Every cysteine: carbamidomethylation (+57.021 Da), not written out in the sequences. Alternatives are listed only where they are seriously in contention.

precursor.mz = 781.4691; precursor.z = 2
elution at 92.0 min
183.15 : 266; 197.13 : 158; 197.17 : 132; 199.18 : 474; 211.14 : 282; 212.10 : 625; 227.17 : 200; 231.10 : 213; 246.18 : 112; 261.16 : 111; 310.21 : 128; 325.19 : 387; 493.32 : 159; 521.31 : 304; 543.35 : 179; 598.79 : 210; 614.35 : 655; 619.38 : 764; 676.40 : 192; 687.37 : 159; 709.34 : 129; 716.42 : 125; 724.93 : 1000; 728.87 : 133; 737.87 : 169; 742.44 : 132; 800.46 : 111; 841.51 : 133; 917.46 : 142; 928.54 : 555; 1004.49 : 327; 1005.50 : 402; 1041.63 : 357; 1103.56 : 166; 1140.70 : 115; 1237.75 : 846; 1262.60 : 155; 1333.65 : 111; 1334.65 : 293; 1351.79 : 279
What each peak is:
* 724.93 = y13^2
* 1237.75 = y11
* 619.38 = y11^2
* 614.35 = y5
* 212.10 = internal PN
* 928.54 = y8
* 325.19 = b3
* 1041.63 = y9
* 521.31 = b5
* 211.14 = b2
* 1351.79 = y12
* 183.15 = a2
* 676.40 = y12^2
* 493.32 = a5
* 197.13 = internal PV
* 841.51 = y7
* 742.44 = y6
* 310.21 = internal PVL
* 716.42 = y13-NH3^2
* 1140.70 = y10
First choice: IPNPVLSVKPLQEK (99%)
Elemental formula: C72H124N18O20 | Monoisotopic mass: 1560.9239 Da | Error: -0.2 ppm | Protein match: Small ribosomal subunit protein bS1 (rpsA, O67462) | Species: Aquifex aeolicus | Neutral mass: 1560.924 Da

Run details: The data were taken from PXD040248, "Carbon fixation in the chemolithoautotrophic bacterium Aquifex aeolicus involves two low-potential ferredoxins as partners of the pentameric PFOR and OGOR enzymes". The sample derives from Aquifex aeolicus. Conditions of this sample: strain: VF5; material: cells; medium: SME mineral medium with thiosulfate under H2/CO2; time: late exponential phase; extract: total protein extract (5% SDS), S-Trap digestion. Proteins were cut into peptides with trypsin. Data were collected with HCD fragmentation on Q Exactive.